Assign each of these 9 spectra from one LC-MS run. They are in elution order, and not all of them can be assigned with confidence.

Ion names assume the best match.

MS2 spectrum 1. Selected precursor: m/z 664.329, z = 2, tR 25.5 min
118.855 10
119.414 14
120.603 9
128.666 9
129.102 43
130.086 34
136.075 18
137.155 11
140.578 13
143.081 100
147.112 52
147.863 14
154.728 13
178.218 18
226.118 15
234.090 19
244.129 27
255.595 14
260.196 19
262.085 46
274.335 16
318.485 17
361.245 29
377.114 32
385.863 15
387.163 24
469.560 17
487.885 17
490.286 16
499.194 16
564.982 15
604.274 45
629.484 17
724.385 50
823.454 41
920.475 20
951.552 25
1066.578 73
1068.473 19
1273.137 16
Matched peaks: 147.112 y1 +K, 260.196 y2 +L, 361.245 y3 +T, 490.286 y4 +E, 724.385 y6 +AY, 823.454 y7 +V, 951.552 y8 +K, 1066.578 y9 +D, 262.085 b2 +(carb)-SM, 377.114 b3 +D, 604.274 b5 +KV, 1068.473 b9, 129.102 y1-H2O, 130.086 y1-NH3, 234.090 a2, 244.129 DK internal, 136.075 Imm-Y
Top hit: (carb)-SMDKVAYETLK (leaning, 80%)
Neutral mass: 1326.643 Da

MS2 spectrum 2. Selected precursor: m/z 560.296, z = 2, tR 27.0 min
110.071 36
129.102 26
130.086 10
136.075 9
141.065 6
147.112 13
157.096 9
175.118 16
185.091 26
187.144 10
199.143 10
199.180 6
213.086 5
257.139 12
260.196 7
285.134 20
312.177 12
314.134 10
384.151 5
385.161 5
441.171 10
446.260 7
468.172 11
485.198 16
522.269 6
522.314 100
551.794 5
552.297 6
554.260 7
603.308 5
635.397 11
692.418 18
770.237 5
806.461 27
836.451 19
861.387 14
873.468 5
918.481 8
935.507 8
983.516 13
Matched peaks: 175.118 y1 +R, 312.177 y2 +H, 522.314 y4 +PI, 635.397 y5 +L, 692.418 y6 +G, 806.461 y7 +N, 935.507 y8 +E, 185.091 b2 +(+26)-TG, 314.134 b3 +E, 485.198 b5 +NG, 918.481 y8-NH3, 468.172 b5-NH3, 157.096 a2, 110.071 Imm-H
Top hit: (+26)-TGENGLPIHR (leaning, 80%)
Neutral mass: 1118.577 Da

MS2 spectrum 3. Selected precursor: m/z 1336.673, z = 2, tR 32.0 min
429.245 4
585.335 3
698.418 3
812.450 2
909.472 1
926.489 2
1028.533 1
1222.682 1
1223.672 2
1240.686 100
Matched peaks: no ion series assigned
Top hit: unknown
Neutral mass: 2671.331 Da

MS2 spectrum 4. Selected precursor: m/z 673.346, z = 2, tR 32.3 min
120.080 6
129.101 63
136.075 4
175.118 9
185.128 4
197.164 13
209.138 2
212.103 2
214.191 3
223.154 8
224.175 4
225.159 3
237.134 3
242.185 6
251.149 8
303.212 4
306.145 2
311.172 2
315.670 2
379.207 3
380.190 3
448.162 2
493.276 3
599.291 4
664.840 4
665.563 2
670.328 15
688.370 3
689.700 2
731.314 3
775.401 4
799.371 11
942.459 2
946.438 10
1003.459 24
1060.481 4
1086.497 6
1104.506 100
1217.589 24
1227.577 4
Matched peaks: 175.118 y1 +R, 379.207 y3 +GF, 599.291 y5 +GY, 670.328 y6 +A, 799.371 y7 +E, 946.438 y8 +F, 1003.459 y9 +G, 1104.506 y10 +T, 1217.589 y11 +I, 242.185 b2 +KI, 1086.497 y10-H2O, 224.175 b2-H2O, 225.159 b2-NH3, 214.191 a2, 306.145 TGF internal, 120.080 Imm-F, 136.075 Imm-Y
Top hit: KITGFEAGYGFR (confident, 99%)
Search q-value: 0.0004
Source protein: SusC-like TonB-dependent receptor (Fjoh_0736, A5FLZ8)
Residues: 678-689
Neutral mass: 1344.677 Da
Specificity: one end was not made by the enzyme

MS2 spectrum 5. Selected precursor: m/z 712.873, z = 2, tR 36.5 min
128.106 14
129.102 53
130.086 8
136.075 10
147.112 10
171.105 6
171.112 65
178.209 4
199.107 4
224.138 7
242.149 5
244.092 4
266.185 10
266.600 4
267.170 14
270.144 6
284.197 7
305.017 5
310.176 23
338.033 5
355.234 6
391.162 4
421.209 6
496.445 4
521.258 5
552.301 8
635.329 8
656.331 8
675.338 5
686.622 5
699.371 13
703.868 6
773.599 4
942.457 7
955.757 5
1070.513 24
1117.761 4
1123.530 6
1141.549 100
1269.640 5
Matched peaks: 147.112 y1 +K, 310.176 y2 +Y, 552.301 y4 +LE, 699.371 y5 +F, 942.457 y7 +NE, 1070.513 y9 +GA, 1141.549 y10 +A, 1269.640 y11 +K, 635.329 y11++, 284.197 b2 +(ac)-LK, 355.234 b3 +A, 129.102 y1-H2O, 130.086 y1-NH3, 421.209 y3-H2O, 1123.530 y10-H2O, 266.185 b2-H2O, 267.170 b2-NH3, 128.106 a1, 703.868 precursor-H2O++, 244.092 NE internal, 391.162 NEF internal, 136.075 Imm-Y
Top hit: (ac)-LKAGANEFLEYK (fairly confident, 90%)
Source protein: Membrane protein insertase YidC (yidC, A5FHA5)
Residues: 181-192
Neutral mass: 1423.731 Da

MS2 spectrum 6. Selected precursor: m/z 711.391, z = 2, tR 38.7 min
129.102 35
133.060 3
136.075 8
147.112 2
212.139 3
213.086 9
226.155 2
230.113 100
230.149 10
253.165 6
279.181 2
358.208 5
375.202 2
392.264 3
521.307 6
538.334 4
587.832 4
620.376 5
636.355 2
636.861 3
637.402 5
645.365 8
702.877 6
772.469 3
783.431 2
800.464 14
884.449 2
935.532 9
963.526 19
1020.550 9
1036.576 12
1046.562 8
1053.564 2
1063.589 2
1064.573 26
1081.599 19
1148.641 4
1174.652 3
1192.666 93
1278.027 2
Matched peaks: 133.060 y1 +N, 230.113 y2 +P, 358.208 y3 +K, 884.449 y7, 538.334 b4, 637.402 b5 +V, 800.464 b6 +Y, 963.526 b7 +Y, 1064.573 b8 +T, 1192.666 b9 +K, 645.365 b10++ +P, 213.086 y2-NH3, 279.181 b2-NH3, 392.264 b3-NH3, 521.307 b4-NH3, 620.376 b5-NH3, 783.431 b6-NH3, 1046.562 b8-H2O, 1174.652 b9-H2O, 587.832 b9-H2O++, 636.355 b10-H2O++, 772.469 a6, 935.532 a7, 1036.576 a8, 702.877 precursor-NH3++, 212.139 TK-H2O internal, 226.155 KP internal, 230.149 TK internal, 136.075 Imm-Y
Top hit: (+26)-LRLEVYYTKPN (fairly confident, 85%)
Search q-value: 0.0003
Source protein: Hypothetical lipoprotein (Fjoh_0823, A5FLQ8)
Residues: 528-538
Neutral mass: 1420.767 Da

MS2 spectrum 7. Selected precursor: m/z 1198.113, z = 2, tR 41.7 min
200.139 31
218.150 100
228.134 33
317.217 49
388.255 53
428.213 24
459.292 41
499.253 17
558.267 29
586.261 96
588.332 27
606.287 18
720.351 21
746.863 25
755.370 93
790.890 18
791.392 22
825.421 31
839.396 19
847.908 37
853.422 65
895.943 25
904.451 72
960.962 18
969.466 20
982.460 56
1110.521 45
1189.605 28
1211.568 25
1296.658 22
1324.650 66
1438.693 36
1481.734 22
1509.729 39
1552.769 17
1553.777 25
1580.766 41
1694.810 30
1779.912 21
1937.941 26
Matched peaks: no ion series assigned
Top hit: unidentified
Neutral mass: 2394.211 Da

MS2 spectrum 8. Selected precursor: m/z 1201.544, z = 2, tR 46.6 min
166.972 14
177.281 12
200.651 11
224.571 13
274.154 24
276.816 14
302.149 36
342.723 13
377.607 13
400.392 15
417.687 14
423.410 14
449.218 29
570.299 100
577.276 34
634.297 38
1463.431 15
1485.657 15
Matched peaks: 634.297 y6, 302.149 b2 +(+26)-QF, 449.218 b3 +F, 577.276 b5 +AG, 570.299 y6-CH4SO, 274.154 a2
Top hit: (+26)-QFFAGLYGHTDLNYDPM(ox)SAGR (doubtful, 35%)
Neutral mass: 2401.073 Da

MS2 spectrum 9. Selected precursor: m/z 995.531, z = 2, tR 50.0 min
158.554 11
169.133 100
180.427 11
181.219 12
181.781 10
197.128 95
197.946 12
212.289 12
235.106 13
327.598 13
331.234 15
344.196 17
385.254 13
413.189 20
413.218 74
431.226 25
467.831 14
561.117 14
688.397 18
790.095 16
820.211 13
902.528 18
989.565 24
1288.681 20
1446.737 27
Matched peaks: 331.234 y3 +LAK, 688.397 y6 +TQQ, 902.528 y8 +TL, 989.565 y9 +S, 1288.681 y13, 1446.737 y15 +GT, 197.128 b2 +(+26)-AV, 344.196 b3 +F, 431.226 b4 +S, 413.218 b4-H2O, 169.133 a2, 235.106 FS internal
Top hit: (+26)-AVFSLGTNGGASTLTQQLAK (tentative, 40%)
Neutral mass: 1989.047 Da

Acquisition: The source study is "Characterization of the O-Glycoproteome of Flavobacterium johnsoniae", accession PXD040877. Species sampled: Flavobacterium johnsoniae UW101. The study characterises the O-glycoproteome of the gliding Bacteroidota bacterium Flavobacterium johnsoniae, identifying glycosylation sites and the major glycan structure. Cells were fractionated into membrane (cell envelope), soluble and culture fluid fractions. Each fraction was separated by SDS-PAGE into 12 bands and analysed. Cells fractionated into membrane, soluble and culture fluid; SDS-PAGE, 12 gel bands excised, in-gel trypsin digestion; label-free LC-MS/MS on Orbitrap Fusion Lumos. Conditions of this sample: strain: UW101; extract: SDS-PAGE gel bands, trypsin digest. The peptides come from proteins digested with trypsin. The mass spectrometer was Orbitrap Fusion Lumos.